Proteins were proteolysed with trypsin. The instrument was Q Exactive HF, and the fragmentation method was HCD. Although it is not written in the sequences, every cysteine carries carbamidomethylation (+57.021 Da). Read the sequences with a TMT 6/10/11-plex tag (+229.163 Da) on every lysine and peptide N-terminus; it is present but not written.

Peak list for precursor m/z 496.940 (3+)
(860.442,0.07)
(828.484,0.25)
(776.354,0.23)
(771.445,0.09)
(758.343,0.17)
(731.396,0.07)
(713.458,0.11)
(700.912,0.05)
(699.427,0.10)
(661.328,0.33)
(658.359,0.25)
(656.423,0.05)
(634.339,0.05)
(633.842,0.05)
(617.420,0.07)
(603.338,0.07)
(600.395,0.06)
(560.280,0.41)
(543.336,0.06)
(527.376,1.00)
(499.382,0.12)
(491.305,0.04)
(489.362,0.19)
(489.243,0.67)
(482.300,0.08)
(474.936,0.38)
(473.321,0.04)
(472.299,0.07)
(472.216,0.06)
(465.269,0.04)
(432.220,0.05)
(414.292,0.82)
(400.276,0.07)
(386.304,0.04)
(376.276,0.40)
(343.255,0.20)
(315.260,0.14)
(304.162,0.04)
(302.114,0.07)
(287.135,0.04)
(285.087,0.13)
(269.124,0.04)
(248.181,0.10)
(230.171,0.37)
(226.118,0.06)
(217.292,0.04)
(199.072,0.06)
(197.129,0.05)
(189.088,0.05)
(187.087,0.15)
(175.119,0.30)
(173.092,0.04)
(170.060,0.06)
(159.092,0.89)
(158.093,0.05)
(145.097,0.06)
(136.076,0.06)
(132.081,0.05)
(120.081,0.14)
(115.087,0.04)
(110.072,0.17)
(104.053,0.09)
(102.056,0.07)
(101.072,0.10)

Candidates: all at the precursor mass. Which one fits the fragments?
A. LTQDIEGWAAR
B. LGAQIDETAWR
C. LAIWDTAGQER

C, peptide LAIWDTAGQER.

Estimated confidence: 99%
Fragment assignments: 527.38 (b3); 159.09 (imm(W)); 414.29 (b2); 489.24 (y4); 560.28 (y5); 230.17 (intact tag); 661.33 (y6); 175.12 (y1); 828.48 (b5); 776.35 (y7); 343.26 (b1); 758.34 (y7-H2O); 315.26 (a1); 499.38 (a3); 713.46 (b4); 101.07 (imm(Q)); 302.11 (int(WD)); 102.06 (imm(E)); 145.10 (int(TA-CO)); 472.22 (y4-NH3); 432.22 (y3); 158.09 (y1-NH3); 304.16 (y2); 287.14 (y2-NH3); 173.09 (int(TA))